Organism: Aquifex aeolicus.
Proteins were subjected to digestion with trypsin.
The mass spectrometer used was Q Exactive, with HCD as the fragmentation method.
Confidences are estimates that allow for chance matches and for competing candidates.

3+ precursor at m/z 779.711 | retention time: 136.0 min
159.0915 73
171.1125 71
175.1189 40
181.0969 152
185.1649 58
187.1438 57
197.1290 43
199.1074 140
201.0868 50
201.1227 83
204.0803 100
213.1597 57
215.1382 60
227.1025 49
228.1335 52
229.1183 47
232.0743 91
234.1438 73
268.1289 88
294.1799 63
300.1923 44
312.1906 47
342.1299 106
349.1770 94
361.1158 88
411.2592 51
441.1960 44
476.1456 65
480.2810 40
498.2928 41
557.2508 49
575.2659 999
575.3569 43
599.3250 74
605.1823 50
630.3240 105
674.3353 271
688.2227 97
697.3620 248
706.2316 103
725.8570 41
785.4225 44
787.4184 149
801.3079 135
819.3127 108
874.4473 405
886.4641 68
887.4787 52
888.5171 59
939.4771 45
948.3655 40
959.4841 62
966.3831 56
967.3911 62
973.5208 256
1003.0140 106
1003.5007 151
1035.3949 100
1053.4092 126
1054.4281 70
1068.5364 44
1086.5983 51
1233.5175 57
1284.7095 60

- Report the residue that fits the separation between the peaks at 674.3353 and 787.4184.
  A gap of 113.0831 fits leucine or isoleucine (L/I), residue mass 113.0841.

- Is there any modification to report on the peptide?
  Yes. On the peptide: carbamidomethylation on C1.

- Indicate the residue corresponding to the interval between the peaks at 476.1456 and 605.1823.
  They sit 129.0367 apart, and that matches glutamate (E) (residue mass 129.0426).

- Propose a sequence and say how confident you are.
  C[Carbamidomethyl]AEDETIFSPTIVSLVPEDSK
Conf.: 0.99

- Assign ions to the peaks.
  y5 575.2659, y8 874.4473, y6 674.3353, y9 973.5208, internal PT-H2O 181.0969, y7 787.4184, internal PT 199.1074, b7-H2O 801.3079, b9 1053.4092, b7 819.3127, internal PED 342.1299, b6 706.2316, b9-H2O 1035.3949, a2 204.0803, b6-H2O 688.2227, y3 349.1770, b2 232.0743, b3 361.1158, internal SL 201.1227, y2 234.1438, internal PT-CO 171.1125, b4 476.1456, internal PTI-H2O 294.1799, b8 isotope 967.3911, y12 1284.7095, internal TI 215.1382, internal IV-CO 185.1649, b11-H2O 1233.5175, internal TI-CO 187.1438, internal IV 213.1597, b8 966.3831, y10 1086.5983, internal PTIV 411.2592, internal AE 201.0868, b5 605.1823, internal PE 227.1025, y5-H2O 557.2508, internal PTI 312.1906, internal IVS 300.1923, internal VPED 441.1960, internal VP 197.1290, internal PTIVS 498.2928, b8-H2O 948.3655